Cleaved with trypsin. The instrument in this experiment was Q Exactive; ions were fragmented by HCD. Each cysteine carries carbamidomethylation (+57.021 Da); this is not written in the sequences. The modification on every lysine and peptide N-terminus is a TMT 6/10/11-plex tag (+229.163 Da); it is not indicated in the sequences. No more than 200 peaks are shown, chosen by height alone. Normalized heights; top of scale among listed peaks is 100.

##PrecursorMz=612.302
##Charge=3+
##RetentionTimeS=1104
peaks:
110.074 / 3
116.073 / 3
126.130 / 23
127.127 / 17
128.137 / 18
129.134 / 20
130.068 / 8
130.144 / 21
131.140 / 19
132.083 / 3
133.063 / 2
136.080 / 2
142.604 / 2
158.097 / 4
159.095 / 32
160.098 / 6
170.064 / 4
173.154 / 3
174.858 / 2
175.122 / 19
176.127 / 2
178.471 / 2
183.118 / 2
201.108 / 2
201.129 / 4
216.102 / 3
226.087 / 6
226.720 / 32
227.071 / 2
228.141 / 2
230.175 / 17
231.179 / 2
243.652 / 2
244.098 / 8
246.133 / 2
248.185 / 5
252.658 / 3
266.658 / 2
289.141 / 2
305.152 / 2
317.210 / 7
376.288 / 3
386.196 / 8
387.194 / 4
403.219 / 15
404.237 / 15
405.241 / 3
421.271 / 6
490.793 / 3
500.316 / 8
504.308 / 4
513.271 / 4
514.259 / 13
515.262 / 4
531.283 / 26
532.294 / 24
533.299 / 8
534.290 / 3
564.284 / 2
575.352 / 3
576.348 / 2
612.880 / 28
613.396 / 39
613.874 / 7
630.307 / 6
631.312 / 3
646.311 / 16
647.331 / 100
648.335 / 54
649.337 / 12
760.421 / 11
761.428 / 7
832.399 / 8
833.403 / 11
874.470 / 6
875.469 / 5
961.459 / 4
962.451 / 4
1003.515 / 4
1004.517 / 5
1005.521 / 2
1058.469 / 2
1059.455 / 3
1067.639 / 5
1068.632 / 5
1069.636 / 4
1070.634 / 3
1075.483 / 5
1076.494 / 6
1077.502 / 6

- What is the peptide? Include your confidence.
  SSQDINEWDQPMR
Reliability: high

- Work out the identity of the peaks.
  126.130 [tag reporter], 127.127 [tag reporter], 128.137 [tag reporter], 129.134 [tag reporter], 130.144 [tag reporter], 131.140 [tag reporter], 158.097 [y1-NH3], 159.095 [W immonium], 160.098 [W immonium M+1], 175.122 [y1], 176.127 [y1 M+1], 216.102 [int SQ], 228.141 [int IN], 230.175 [tag ion], 231.179 [tag ion M+1], 244.098 [int QD], 289.141 [y2-NH3], 317.210 [b1], 386.196 [y3-NH3], 387.194 [y3-NH3 M+1], 403.219 [y3], 404.237 [b2], 405.241 [b2 M+1], 504.308 [a3], 513.271 [y4-H2O], 514.259 [y4-NH3], 515.262 [y4-NH3 M+1], 531.283 [y4], 532.294 [b3], 533.299 [b3 M+1], 630.307 [b4-NH3], 631.312 [b4-NH3 M+1], 646.311 [y5], 647.331 [b4], 648.335 [b4 M+1], 649.337 [b4 M+2], 760.421 [b5], 761.428 [b5 M+1], 832.399 [y6], 874.470 [b6], 875.469 [b6 M+1], 961.459 [y7], 962.451 [y7 M+1], 1003.515 [b7], 1058.469 [y8-NH3], 1075.483 [y8]